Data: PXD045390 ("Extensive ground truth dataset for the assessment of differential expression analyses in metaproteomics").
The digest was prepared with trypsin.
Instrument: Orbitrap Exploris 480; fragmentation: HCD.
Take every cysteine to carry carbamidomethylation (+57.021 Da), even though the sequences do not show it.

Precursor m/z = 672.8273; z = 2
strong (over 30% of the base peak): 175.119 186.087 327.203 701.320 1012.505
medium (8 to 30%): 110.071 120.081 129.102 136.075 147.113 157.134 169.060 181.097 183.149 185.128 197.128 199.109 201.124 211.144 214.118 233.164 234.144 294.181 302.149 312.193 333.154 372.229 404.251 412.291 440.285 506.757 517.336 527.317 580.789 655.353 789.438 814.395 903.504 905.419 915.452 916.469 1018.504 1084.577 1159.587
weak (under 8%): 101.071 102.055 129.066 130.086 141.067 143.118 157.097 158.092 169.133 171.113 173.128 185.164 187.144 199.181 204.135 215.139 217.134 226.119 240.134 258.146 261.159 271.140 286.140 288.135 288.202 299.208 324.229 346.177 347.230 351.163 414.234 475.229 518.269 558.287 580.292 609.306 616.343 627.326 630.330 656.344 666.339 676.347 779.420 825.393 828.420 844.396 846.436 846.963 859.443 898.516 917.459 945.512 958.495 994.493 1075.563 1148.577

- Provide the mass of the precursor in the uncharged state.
  By the relation M = (m/z − 1.00728) × 2, M is 1343.640 Da.

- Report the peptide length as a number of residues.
  A total of 12 residues.

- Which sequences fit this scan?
  GQFPTLPEANDR
P(correct): 99%

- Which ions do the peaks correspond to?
  - immonium Q, 101.07
- immonium E, 102.06
- immonium F, 120.08
- a2, 158.09
- b2-NH3, 169.06
- internal-PT-CO, 171.11
- y1, 175.12
- internal-PT-H2O, 181.10
- internal-LP-CO, 183.15
- b2, 186.09
- internal-TL-CO, 187.14
- internal-TL-H2O, 197.13
- internal-PT, 199.11
- internal-LP, 211.14
- internal-TL, 215.14
- internal-PTL-H2O, 294.18
- internal-PTL, 312.19
- b3, 333.15
- internal-FPT, 346.18
- y6++, 351.16
- y4, 475.23
- y9++, 506.76
- y10++, 580.29
- y6, 701.32
- y7, 814.40
- y8, 915.45
- y9-H2O, 994.49
- y9, 1012.51

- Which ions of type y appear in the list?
  y1, y4, y6, y7, y8, y9 and y10.

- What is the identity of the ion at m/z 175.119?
  The peak at m/z 175.119 comes from y1, that is, the last residue (R), charge 1+.